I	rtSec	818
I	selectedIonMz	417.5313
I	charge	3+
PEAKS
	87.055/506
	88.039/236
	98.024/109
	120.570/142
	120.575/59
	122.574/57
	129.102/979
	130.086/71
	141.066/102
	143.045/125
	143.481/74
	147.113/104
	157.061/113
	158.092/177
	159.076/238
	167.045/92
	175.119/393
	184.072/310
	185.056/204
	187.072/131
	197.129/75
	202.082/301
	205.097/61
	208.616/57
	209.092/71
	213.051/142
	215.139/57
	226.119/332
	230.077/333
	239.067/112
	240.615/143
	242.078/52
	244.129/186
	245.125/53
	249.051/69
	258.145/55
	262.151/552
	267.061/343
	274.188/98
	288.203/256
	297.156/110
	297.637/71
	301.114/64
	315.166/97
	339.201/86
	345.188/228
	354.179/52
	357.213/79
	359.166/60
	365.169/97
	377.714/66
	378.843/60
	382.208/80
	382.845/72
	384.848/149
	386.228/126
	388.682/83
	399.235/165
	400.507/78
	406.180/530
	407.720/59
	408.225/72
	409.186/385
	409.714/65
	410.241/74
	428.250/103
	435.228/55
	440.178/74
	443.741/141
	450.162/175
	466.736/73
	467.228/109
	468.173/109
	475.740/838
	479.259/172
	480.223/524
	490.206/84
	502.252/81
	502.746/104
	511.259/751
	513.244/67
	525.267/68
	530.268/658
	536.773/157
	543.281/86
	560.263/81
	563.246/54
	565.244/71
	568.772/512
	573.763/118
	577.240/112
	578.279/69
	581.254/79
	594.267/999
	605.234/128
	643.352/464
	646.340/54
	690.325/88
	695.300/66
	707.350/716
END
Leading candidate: NDADKINAM(+15.99)SR 0.99
Modified residues: oxidation on M9; Molecular formula: C48H83N17O20S; Backbone bonds with an ion: 9 of 10; Protein match: Condensin complex subunit capg-1 (capg-1, G5EFJ4); Protein's organism: Caenorhabditis elegans; Neutral mass: 1249.572 Da
Labelled peaks:
175.12	y1 +R
262.15	y2 +S
409.19	y3 +M(+15.99)
205.10	y3++
480.22	y4 +A
240.62	y4++
594.27	y5 +N
297.64	y5++
707.35	y6 +I
354.18	y6++
475.74	y8++ +DK
511.26	y9++ +A
568.77	y10++ +D
230.08	b2 +ND
301.11	b3 +A
158.09	y1-NH3
245.13	y2-NH3
122.57	y2-H2O++
345.19	y3-CH4SO
208.62	y4-CH4SO++
530.27	y5-CH4SO
577.24	y5-NH3
643.35	y6-CH4SO
690.33	y6-NH3
409.71	y7-NH3++
443.74	y8-CH4SO++
466.74	y8-H2O++
467.23	y8-NH3++
479.26	y9-CH4SO++
502.25	y9-H2O++
502.75	y9-NH3++
536.77	y10-CH4SO++
560.26	y10-NH3++
213.05	b2-NH3
87.06	a1
202.08	a2
159.08	internal DA-CO
187.07	internal DA
244.13	internal DK
315.17	internal ADK
357.21	internal DKI
428.25	internal ADKI
88.04	D immonium

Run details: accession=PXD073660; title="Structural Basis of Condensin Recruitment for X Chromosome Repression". Organism: Caenorhabditis elegans. Conditions of this sample: treatment: BS3 cross-linking; dose: 0.5 mM BS3; extract: in-gel trypsin digest of cross-linked bands. The peptides result from digestion with trypsin. Data were collected on Orbitrap Ascend.